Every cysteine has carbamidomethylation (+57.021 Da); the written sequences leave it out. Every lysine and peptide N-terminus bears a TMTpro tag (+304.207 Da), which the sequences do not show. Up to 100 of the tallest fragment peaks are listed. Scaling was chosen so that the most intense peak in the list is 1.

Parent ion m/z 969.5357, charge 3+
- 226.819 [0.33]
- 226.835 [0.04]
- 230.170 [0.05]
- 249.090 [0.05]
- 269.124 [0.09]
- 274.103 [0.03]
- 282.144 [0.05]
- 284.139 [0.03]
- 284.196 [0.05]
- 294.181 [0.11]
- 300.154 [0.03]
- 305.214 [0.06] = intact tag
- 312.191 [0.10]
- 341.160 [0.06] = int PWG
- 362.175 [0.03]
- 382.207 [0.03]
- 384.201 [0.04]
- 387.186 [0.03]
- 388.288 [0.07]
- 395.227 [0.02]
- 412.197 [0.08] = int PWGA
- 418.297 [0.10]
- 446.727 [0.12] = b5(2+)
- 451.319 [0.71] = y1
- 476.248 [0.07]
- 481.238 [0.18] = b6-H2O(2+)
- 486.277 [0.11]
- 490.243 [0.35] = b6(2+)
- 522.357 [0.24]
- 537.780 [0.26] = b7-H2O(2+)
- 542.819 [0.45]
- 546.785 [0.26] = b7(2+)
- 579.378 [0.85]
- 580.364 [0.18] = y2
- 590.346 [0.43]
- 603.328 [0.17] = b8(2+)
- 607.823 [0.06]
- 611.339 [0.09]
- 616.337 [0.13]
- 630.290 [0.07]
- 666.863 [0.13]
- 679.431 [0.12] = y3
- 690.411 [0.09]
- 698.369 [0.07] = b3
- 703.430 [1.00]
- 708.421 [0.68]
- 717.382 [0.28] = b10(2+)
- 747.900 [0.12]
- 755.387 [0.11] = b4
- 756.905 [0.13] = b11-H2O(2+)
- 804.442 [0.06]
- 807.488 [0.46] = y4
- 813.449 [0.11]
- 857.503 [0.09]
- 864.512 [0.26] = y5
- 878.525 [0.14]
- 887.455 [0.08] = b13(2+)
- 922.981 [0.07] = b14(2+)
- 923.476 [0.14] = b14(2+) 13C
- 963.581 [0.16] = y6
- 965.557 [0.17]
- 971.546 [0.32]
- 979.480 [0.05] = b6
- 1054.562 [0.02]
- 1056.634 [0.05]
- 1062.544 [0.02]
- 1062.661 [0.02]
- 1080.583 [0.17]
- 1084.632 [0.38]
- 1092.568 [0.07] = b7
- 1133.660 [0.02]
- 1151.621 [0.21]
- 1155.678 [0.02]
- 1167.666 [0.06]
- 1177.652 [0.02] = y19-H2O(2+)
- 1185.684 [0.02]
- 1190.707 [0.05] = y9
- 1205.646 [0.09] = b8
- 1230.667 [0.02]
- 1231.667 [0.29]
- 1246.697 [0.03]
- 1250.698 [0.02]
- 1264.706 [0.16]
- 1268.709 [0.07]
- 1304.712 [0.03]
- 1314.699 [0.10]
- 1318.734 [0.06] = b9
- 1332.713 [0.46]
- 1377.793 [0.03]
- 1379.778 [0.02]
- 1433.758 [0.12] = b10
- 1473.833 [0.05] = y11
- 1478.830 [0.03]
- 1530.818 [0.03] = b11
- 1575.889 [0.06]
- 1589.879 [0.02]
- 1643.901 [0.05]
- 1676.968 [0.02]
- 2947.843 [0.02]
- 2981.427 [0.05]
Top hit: ETYGHSLIIDPWGAVVGQVEK - 99%
Mods: only the fixed ones
Precursor mass error: +0.6 ppm
Explained intensity: 34%
Bonds covered: 18 of 20
Source protein: Putative amidohydrolase (Bd0943, Q6MPB5)
Protein positions: 223-243
Observed mass: 2905.585 Da
Order taken from the database: E1-Y3

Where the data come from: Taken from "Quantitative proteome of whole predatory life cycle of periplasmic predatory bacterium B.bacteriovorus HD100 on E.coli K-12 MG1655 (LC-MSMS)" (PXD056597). In terms of species, the sample is from Bdellovibrio bacteriovorus HD100. Sample details: strain: HD100 and K-12 MG1655; material: cell pellet; genotype: wild type; medium: Ca/HEPES buffer. The sample was digested using trypsin. Acquisition was done on Orbitrap Fusion Lumos.